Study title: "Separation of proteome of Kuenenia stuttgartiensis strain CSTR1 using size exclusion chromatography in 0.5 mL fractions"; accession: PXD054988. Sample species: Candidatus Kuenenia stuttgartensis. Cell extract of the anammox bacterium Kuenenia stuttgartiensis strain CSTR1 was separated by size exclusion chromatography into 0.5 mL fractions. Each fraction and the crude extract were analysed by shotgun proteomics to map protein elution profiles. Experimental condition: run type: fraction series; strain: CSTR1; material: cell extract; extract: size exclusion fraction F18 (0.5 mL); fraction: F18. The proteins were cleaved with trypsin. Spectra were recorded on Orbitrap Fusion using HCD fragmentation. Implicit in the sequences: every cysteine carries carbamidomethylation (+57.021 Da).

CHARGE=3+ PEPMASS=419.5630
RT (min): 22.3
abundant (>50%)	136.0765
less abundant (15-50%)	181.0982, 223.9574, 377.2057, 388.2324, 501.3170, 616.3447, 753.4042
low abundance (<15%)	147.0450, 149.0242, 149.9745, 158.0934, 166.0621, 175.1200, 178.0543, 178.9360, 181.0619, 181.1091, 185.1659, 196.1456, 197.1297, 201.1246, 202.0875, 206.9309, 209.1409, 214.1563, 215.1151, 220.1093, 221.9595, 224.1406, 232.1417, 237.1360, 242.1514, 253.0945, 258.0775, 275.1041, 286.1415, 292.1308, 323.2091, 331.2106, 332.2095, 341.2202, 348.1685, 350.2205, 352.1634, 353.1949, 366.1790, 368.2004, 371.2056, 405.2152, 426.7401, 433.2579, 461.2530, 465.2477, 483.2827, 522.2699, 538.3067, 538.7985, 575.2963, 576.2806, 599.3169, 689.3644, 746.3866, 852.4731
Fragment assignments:
y1 175.12
y2 232.14
y3 331.21
y4 388.23
y5 501.32
y6 616.34
y7 753.40
y7(2+) 377.21
y8 852.47
y8(2+) 426.74
y9(2+) 483.28
b2 292.13
b3 405.22
y1-NH3 158.09
y2-NH3 215.12
y4-NH3 371.21
y6-NH3 599.32
y7-H2O(2+) 368.20
y10-H2O(2+) 538.31
y10-NH3(2+) 538.80
b2-NH3 275.10
internal VH-CO 209.14
internal QL-CO 214.16
internal VH 237.14
internal QL 242.15
internal HD 253.09
internal DLG 286.14
internal QLV 341.22
internal LVH 350.22
internal VHD 352.16
internal HDL 366.18
internal LVHD 465.25
imm(Y) 136.08
Possible sequences:
- YQLVHDLGVGR (99%)
Mods: none | Chemical formula: C56H89N17O16 | Precursor mass error: -0.1 ppm | Intensity explained: 76% | Bond coverage: 9 of 10 | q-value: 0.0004